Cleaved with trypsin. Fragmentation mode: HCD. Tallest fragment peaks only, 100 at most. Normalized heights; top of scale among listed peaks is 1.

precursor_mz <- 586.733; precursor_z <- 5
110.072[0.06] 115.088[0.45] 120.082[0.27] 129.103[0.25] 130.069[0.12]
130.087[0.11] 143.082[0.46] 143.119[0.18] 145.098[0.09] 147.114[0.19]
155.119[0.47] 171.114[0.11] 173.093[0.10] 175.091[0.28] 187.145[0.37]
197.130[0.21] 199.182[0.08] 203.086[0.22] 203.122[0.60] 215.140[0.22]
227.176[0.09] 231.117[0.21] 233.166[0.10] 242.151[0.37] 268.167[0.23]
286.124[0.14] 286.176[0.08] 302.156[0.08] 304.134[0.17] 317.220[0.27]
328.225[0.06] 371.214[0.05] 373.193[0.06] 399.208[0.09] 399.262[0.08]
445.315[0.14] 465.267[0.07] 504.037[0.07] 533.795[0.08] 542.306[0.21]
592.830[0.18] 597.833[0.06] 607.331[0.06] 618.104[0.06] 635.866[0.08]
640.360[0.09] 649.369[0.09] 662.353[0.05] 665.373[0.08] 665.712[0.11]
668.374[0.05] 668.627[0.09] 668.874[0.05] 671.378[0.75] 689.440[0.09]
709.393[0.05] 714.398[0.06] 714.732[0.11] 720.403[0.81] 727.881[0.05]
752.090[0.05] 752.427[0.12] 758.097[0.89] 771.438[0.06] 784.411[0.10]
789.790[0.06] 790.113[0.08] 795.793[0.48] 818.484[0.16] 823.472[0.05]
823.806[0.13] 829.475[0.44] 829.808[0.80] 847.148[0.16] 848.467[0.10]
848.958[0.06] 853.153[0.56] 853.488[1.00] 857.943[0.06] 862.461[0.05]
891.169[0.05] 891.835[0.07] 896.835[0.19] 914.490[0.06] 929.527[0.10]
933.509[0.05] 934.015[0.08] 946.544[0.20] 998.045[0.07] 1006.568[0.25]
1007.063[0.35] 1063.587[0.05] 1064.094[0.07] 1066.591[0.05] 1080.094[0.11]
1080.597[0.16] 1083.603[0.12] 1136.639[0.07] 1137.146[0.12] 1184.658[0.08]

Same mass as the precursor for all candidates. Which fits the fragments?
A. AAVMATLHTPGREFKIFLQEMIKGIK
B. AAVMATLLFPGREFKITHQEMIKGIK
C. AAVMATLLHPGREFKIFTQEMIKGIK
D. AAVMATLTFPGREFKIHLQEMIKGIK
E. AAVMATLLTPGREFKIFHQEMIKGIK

Choice B, AAVMATLLFPGREFKITHQEMIKGIK. The counts of b and y ions that match are 16 for A, 25 for B, 19 for C, 15 for D and 20 for E.

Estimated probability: 99%
Matched peaks: imm(H) 110.072 | a2 115.088 | imm(F) 120.082 | y1-H2O 129.103 | y1-NH3 130.087 | b2 143.082 | internal AV-CO 143.119 | internal AT-CO 145.098 | y1 147.114 | internal AV 171.114 | internal AT 173.093 | internal MA-CO 175.091 | internal TL-CO 187.145 | internal TL-H2O 197.130 | internal LL-CO 199.182 | internal MA 203.086 | internal VM-CO 203.122 | internal TL 215.140 | internal LL 227.176 | internal VM 231.117 | b3 242.151 | internal ATL-H2O 268.167 | internal MAT-H2O 286.124 | internal ATL 286.176 | internal AVM 302.156 | internal MAT 304.134 | y3 317.220 | internal TLL 328.225 | b4 373.193 | internal ATLL 399.262 | y4 445.315 | y8-NH3²⁺ 465.267 | y9-NH3²⁺ 533.795 | y9²⁺ 542.306 | y10²⁺ 592.830 | y11²⁺ 649.369 | y17³⁺ 671.378 | y6 689.440 | y18³⁺ 720.403 | y19³⁺ 758.097 | y20³⁺ 795.793 | y7 818.484 | y21³⁺ 829.475 | y21³⁺ M+1 829.808 | y22³⁺ 853.153 | y22³⁺ M+1 853.488 | y23³⁺ 896.835 | y15²⁺ 929.527 | y8 946.544 | y17-NH3²⁺ 998.045 | y17²⁺ 1006.568 | y17²⁺ M+1 1007.063 | y18²⁺ 1080.094 | y18²⁺ M+1 1080.597 | y9 1083.603 | y19²⁺ 1136.639 | y19²⁺ M+1 1137.146 | y10 1184.658